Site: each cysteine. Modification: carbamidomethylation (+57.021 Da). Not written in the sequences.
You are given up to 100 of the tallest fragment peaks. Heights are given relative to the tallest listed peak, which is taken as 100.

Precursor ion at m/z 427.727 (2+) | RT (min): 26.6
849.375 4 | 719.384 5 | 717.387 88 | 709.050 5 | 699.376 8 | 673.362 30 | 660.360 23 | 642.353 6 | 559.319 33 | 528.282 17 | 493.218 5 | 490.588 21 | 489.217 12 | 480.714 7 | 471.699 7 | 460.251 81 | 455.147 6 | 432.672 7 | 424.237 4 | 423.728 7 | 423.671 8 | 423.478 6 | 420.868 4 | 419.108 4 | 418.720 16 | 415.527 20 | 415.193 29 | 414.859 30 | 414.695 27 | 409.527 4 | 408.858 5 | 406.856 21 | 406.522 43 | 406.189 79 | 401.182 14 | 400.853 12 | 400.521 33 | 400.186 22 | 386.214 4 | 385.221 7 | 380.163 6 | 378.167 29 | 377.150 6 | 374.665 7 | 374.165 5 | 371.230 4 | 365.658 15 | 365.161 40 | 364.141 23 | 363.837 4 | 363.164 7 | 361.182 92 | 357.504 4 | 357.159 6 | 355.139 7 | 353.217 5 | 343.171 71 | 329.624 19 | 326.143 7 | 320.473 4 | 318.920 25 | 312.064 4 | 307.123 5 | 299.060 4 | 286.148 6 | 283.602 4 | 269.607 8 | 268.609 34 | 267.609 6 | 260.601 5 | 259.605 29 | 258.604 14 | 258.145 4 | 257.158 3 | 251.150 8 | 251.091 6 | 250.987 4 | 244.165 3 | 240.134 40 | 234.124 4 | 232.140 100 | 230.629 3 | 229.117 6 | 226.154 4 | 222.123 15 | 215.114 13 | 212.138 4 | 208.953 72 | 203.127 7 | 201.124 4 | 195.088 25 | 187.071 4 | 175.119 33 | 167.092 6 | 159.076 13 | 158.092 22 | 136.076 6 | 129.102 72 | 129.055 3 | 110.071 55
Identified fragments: 175.119: y1, 232.140: y2, 361.182: y3, 460.251: y4, 230.629: y4++, 559.319: y5, 660.360: y6, 717.387: y7, 195.088: b2, 158.092: y1-NH3, 215.114: y2-NH3, 343.171: y3-H2O, 642.353: y6-H2O, 699.376: y7-H2O, 167.092: a2, 418.720: precursor-H2O++, 240.134: internal GTV-H2O, 258.145: internal GTV, 110.071: Imm-H
Peptide matches:
* HGTVVEGR (0.99)
PTMs: none
Formula: C35H59N13O12
Matched intensity: 40%
Measured neutral mass: 853.439 Da

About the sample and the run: The biological material was derived from Homo sapiens. Peptide fragmentation: HCD.